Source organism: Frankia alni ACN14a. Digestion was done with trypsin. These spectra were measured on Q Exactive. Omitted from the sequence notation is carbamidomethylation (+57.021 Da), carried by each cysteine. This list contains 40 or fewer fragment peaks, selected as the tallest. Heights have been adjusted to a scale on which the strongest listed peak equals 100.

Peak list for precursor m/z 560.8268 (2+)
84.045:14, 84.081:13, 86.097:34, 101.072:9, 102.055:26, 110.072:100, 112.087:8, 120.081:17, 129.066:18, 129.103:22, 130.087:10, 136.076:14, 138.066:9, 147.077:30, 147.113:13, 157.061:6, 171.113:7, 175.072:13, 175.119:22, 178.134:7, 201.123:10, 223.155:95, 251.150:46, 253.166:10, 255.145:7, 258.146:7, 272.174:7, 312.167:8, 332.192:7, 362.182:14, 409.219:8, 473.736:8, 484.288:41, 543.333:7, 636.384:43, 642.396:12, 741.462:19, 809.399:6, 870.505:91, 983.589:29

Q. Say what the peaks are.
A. 175.119 [y1 +R], 272.174 [y2 +P], 642.396 [y6], 741.462 [y7 +V], 870.505 [y8 +E], 983.589 [y9 +I], 251.150 [b2 +HI], 255.145 [y2-NH3], 312.167 [y3-NH3], 362.182 [b3-H2O], 223.155 [a2], 171.113 [int. LG], 201.123 [int. VT], 84.045 [imm E-H2O], 86.097 [imm L/I], 102.055 [imm E], 110.072 [imm H], 112.087 [imm R-NH3]

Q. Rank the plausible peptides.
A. HIEVVTLGPR
Match confidence: 99%

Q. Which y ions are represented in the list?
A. y1, y2, y6, y7, y8 and y9.